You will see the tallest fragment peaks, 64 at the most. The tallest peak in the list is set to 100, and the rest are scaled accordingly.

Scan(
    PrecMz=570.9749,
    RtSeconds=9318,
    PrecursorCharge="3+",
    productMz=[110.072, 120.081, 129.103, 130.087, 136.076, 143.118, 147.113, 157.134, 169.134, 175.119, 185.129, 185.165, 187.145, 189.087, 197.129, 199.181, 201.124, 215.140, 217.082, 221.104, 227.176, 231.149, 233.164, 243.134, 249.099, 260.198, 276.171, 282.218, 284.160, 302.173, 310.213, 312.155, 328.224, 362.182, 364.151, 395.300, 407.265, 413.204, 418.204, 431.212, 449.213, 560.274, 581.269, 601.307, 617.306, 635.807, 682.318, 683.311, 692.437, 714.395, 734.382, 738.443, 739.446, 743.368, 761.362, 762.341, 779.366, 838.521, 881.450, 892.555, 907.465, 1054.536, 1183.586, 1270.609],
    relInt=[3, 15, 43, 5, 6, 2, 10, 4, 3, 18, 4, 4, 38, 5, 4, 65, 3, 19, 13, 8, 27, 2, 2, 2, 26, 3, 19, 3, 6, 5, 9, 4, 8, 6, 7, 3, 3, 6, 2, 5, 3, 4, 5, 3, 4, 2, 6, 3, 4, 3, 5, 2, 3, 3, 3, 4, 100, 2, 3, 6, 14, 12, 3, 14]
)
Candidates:
#1 LLTISEFKPTYQDR - 0.99
Modified residues: none; Formula: C78H123N19O24; Calculated mass: 1709.8988 Da; Precursor error: +2.4 ppm; From protein: Sodium/potassium-transporting ATPase subunit beta-1 (ATP1B1, P05026); Residues: 58-71; Observed mass: 1709.903 Da; Residues the ladder does not order: Q12-D13
Assignments: 120.081 is imm. F | 136.076 is imm. Y | 175.119 is y1 | 187.145 is internal-LT-CO | 189.087 is internal-SE-CO | 197.129 is internal-LT-H2O | 199.181 is a2 | 201.124 is internal-IS | 215.140 is internal-LT | 217.082 is internal-SE | 227.176 is b2 | 276.171 is internal-FK | 284.160 is internal-TIS-H2O | 302.173 is internal-TIS | 310.213 is b3-H2O | 328.224 is b3 | 364.151 is internal-SEF | 418.204 is y3 | 431.212 is internal-TISE | 581.269 is y4 | 635.807 is y10++ | 682.318 is y5 | 761.362 is y6-H2O | 762.341 is y6-NH3 | 779.366 is y6 | 907.465 is y7 | 1054.536 is y8 | 1183.586 is y9 | 1270.609 is y10

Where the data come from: Source species: Homo sapiens. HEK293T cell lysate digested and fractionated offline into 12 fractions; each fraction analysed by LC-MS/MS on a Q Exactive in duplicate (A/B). Conditions of this sample: strain: HEK293T; material: cells; method: Q Exactive, data-dependent MS/MS. Fragmentation: HCD.